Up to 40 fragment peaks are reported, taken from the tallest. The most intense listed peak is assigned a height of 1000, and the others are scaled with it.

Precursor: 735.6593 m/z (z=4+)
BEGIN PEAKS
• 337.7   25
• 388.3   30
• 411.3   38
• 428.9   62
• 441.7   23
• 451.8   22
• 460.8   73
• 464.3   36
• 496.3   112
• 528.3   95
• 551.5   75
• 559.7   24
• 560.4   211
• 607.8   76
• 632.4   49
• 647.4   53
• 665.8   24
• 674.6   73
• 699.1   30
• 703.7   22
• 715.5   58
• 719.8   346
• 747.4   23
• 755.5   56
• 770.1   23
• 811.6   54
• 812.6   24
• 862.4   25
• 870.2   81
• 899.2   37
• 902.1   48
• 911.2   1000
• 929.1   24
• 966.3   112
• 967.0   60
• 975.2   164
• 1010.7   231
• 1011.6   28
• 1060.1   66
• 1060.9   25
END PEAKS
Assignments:
- y6, 632.4
- y7, 747.4
- y9²⁺, 647.4
- y11²⁺, 755.5
- y13²⁺, 862.4
- y14²⁺, 911.2
- y15²⁺, 975.2
- y16²⁺, 1010.7
- y17²⁺, 1060.1
- y19³⁺, 870.2
- b5²⁺, 411.3
- b6²⁺, 460.8
- b7²⁺, 496.3
- b8²⁺, 560.4
- y15-H2O²⁺ or y15-NH3²⁺, 966.3
Likeliest peptide: M(ox)PSGK(tmtpro)VAQPTITDNK(tmtpro)DGTVTVR
Confidence: probable
Molecular formula: C113[13C]14H217N31[15N]4O41S; Calculated mass: 2938.6043 Da; Matched intensity: 63%; Cleavages seen: 10 of 21; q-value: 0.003; Protein match: Filamin-A (FLNA, P21333); Residues: 1810-1831; Species: Homo sapiens; Residues whose order the peaks leave open: M1-S3, G4-K5, T10-I11, T12-D13, N14-K15, G17-R22

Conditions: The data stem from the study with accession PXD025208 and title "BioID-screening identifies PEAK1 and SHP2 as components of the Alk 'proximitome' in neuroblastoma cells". The sample was sourced from Homo sapiens. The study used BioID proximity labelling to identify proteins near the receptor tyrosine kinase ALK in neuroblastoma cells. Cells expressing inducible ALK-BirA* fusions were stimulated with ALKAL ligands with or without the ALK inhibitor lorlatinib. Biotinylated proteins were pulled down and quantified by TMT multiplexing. Sample conditions: strain: neuroblastoma cell line expressing inducible ALK-BirA*; material: cells; extract: streptavidin pull-down of biotinylated proteins. The digestion used trypsin. Instrument used: Orbitrap Fusion Lumos. Fragmentation used: CID. Fragment tolerance: 0.5 m/z.